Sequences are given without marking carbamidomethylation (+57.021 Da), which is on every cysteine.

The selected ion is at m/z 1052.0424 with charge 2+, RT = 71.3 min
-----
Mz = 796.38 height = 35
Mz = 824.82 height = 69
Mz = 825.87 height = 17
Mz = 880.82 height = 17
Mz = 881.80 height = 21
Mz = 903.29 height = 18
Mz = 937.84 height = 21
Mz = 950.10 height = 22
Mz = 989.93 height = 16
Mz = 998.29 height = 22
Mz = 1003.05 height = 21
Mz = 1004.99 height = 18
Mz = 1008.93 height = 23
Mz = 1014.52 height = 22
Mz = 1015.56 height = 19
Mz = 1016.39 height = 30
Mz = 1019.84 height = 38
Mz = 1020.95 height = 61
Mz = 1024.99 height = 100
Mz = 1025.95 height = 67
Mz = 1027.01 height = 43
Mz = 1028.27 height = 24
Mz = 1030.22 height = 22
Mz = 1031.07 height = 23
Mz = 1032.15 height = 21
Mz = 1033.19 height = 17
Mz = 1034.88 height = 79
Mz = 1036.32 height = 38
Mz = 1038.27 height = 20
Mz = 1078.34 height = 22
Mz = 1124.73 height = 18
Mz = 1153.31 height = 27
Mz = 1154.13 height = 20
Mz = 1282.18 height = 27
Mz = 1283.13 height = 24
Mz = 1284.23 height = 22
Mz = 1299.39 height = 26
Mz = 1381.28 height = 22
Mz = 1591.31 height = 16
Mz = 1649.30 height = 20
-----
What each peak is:
y8+	1024.99
y9+ +Q	1153.31
y10+ +E	1282.18
y11+ +V	1381.28
y13+ +PI	1591.31
y13++	796.38
y14++ +G	824.82
y16++ +LI	937.84
b9+	950.10
b10+ +Q	1078.34
y8+ iso1	1025.95
y9+ iso1	1154.13
y10+ iso1	1283.13
Leading candidate: LDLIGPIVEQPEYNM(+15.99)LSR 0.90
Chemical formula: C93H151N23O30S
Calculated monoisotopic mass: 2102.0718 Da
Precursor mass error: -0.7 ppm
Intensity explained: 40%
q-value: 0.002
Residues the ladder does not order: L1-D2, P6-I7, P11-R18

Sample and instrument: The protease here was trypsin. Peptide fragmentation: CID. Fragment tolerance: 0.5 m/z.